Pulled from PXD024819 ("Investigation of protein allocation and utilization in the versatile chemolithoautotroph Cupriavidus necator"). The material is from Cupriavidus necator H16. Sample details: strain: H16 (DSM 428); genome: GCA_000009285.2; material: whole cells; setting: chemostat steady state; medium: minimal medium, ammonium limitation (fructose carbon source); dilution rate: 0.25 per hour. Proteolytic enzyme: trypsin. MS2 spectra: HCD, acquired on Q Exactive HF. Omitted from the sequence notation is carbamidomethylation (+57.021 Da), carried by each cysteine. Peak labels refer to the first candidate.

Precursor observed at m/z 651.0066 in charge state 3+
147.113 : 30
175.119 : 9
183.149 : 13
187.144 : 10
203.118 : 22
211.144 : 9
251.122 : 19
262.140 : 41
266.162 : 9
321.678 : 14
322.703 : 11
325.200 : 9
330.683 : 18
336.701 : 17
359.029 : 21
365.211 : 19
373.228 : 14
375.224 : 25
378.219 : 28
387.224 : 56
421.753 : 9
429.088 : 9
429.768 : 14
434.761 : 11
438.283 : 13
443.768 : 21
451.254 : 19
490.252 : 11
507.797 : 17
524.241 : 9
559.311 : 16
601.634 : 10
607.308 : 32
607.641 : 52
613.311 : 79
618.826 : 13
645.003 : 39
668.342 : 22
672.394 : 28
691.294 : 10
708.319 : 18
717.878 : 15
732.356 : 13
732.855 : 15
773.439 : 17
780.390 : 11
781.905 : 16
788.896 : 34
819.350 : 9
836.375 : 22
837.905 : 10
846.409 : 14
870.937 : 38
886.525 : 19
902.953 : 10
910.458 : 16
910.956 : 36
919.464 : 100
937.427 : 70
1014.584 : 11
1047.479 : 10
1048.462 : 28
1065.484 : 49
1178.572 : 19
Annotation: 147.113 y1 | 183.149 a2 | 211.144 b2 | 262.140 y2 | 325.200 int. PAR | 336.701 b6++ | 375.224 y3 | 378.219 b7-H2O++ | 387.224 b7++ | 434.761 b8-H2O++ | 438.283 b4 | 443.768 b8++ | 490.252 y4 | 507.797 b9++ | 524.241 y8-H2O++ | 559.311 int. PARPH | 613.311 y15+++ | 645.003 precursor-H2O+++ | 672.394 b6 | 691.294 y5-NH3 | 708.319 y5 | 773.439 b7 | 780.390 b13-NH3++ | 788.896 b13++ | 819.350 y6-NH3 | 836.375 y6 | 870.937 y14++ | 886.525 b8 | 902.953 b15++ | 910.458 y15-H2O++ | 910.956 y15-NH3++ | 919.464 y15++ | 937.427 y7 | 1014.584 b9 | 1047.479 y8-H2O | 1048.462 y8-NH3 | 1065.484 y8 | 1178.572 y9
Possible peptides:
1. LPARPHTLQTQW[Dioxidation]DIDK, probability 90%
Modifications: dioxidation on W12
Formula: C86H135N25O27
Cleavages seen: 13 of 15
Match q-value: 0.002
Species: Cupriavidus necator
Neutral mass: 1949.998 Da
Order not fixed by the main ion series: A3-R4, P5-H6